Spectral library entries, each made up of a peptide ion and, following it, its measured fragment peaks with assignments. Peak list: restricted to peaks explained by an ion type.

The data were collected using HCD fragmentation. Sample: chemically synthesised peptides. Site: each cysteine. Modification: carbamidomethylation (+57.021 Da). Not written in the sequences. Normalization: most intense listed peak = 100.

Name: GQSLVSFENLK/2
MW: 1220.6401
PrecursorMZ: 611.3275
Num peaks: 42
130.086 1 y1-NH3
147.113 4 y1
158.093 2 a2
169.061 18 b2-NH3
173.129 3 internal SL-CO
186.087 50 b2
201.123 6 internal SL
245.125 2 a3
255.109 16 b3-H2O
256.093 4 b3-NH3
260.197 3 y2
273.119 24 b3
282.181 5 internal SLV-H2O
300.192 4 internal SLV
356.229 1 y3-H2O
357.213 1 y3-NH3
358.208 5 a4
368.193 23 b4-H2O
369.174 2 b4-NH3
374.240 8 y3
386.203 13 b4
418.728 3 y7^2
457.277 8 a5
467.261 7 b5-H2O
468.243 4 b5-NH3
485.272 13 b5
503.283 7 y4
509.783 7 y9-H2O^2
518.788 3 y9^2
554.294 2 b6-H2O
572.306 2 b6
573.811 2 y10-H2O^2
602.322 27 p-H2O^2
650.351 18 y5
719.371 2 b7
737.383 100 y6
818.437 1 y7-H2O
836.451 83 y7
949.535 31 y8
1018.557 4 y9-H2O
1036.567 84 y9
1075.540 1 b10
Confidence: 99%

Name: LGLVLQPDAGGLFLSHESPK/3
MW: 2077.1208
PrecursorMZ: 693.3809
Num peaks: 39
120.080 1 immonium F
171.113 4 b2
185.165 12 internal LV-CO
213.086 1 internal PD
213.159 10 internal LV
242.150 10 internal LQ
244.165 3 y2
270.181 7 internal GLV
284.197 26 b3
326.243 2 internal LVL
331.197 3 y3
341.219 4 internal VLQ
355.270 13 a4
383.265 16 b4
468.355 4 a5
496.349 8 b5
511.249 1 internal PDAGGL
596.413 2 a6
597.296 2 y5
621.827 6 y12^2
624.410 6 b6
679.343 3 y13^2
684.338 7 y6
718.856 4 y14-H2O^2
727.867 100 y14^2
782.892 18 y15-H2O^2
783.387 36 y15-NH3^2
791.896 11 y15^2
797.414 5 y7
848.438 28 y16^2
889.465 2 y17-NH3^2
897.969 11 y17^2
944.474 6 y8
954.512 2 y18^2
983.028 5 y19^2
1114.583 3 y10
1171.622 3 y11
1242.640 3 y12
1454.726 10 y14
Confidence: 99%

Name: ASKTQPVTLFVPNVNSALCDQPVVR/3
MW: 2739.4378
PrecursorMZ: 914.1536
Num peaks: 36
120.080 9 immonium F
175.118 13 y1
212.102 14 internal PN
311.170 10 internal VPN
425.211 8 internal PNVN
463.768 7 b9^2
470.310 26 y4
493.759 6 y8^2
516.278 13 b5
537.302 7 b10^2
598.365 13 y5
657.398 8 internal PVTLFV
712.406 7 b7
713.393 23 y6
741.918 11 b14^2
776.388 22 y14-NH3^2
784.896 100 y14^2
813.444 9 b8
834.428 19 y15^2
842.455 7 b16^2
868.976 9 b17-H2O^2
869.475 18 b17-H2O^2 isotope
873.426 50 y7
908.467 33 p-NH3^3
926.530 17 b9
934.519 7 b18^2
986.504 41 y8
1015.030 7 y18^2
1055.546 10 y19-H2O^2
1057.549 15 y9
1073.599 26 b10
1154.640 9 b11-H2O
1172.667 71 b11
1241.599 8 y11-NH3
1258.626 27 y11
1568.776 34 y14
Confidence: 99%